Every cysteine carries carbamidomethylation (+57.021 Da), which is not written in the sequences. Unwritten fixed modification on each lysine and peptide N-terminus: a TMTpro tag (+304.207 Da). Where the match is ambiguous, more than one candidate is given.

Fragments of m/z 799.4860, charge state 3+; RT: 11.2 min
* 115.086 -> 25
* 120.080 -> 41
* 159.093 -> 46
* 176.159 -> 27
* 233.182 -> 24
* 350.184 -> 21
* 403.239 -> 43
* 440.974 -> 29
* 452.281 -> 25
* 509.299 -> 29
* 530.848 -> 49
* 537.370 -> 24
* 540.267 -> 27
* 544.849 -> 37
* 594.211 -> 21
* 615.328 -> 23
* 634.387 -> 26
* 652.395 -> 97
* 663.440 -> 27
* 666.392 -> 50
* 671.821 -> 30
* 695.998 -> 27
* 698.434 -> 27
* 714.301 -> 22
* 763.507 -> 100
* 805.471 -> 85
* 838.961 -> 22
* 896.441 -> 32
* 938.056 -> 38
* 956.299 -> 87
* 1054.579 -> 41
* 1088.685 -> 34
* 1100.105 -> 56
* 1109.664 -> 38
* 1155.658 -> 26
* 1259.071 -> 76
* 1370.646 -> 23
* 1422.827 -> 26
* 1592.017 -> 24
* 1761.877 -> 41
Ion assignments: 805.47 y4, 403.24 y4 2+, 452.28 b1 +F, 509.30 b2 +G, 1088.69 b4 +FK, 544.85 b4 2+, 698.43 b7 2+ +PPI, 1592.02 b9 +PV, 120.08 Imm-F
Hits:
- FGFKPPIPVPEQK [40%]

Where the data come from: Organism: Homo sapiens. The sample: run type: fraction series; material: spinal cord tissue; extract: high-pH reversed-phase peptide fraction; fraction: 49. Proteins were digested with trypsin. Spectra were acquired by HCD fragmentation; the instrument was Orbitrap Astral.